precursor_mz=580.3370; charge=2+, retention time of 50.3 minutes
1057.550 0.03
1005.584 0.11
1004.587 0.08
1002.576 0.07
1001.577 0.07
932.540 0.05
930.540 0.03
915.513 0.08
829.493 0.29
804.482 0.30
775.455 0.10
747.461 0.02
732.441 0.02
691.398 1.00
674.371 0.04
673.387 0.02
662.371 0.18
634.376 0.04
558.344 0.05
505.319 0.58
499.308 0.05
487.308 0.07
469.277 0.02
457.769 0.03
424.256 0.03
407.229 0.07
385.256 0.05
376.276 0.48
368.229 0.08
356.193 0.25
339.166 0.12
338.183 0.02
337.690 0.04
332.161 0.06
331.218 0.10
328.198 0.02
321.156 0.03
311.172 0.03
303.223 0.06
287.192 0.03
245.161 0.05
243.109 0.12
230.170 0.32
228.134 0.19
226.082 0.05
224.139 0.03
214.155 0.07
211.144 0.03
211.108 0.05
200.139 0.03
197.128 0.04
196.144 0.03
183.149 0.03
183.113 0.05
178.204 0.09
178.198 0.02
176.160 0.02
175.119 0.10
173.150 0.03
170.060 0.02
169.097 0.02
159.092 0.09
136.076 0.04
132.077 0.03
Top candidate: LNQLWEK[+229.1629]
Probability correct: 99%
Precursor error: -0.5 ppm; Explained intensity: 61%; Bond coverage: 5 of 6; Neutral mass: 1158.659 Da; Order not fixed by the main ion series: L1-N2
Fragment assignments:
691.398: y3
505.319: y2
376.276: y1
230.170: intact tag
804.482: y4
356.193: b3
228.134: b2
339.166: b3-NH3
243.109: NQ internal
159.092: W immonium
915.513: y5-NH3
487.308: y2-H2O
211.108: b2-NH3
932.540: y5
674.371: y3-NH3
457.769: y5-H2O++
200.139: a2
338.183: b3-H2O
328.198: a3
469.277: b4
673.387: y3-H2O

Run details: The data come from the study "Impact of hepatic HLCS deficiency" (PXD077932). Origin (species): Mus musculus. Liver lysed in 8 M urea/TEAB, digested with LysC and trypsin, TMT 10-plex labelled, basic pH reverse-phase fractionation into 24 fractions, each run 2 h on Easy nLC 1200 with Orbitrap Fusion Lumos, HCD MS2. Recorded for this sample: run type: fraction series; material: liver; genotype: Hlcs floxed; time: 24 h fasted; tmt mix: eGFP-injected control and iCre-injected Hlcs liver knockout; fraction: 4. Proteolysis was carried out with trypsin. Note that the data were acquired on Orbitrap Fusion Lumos with HCD fragmentation.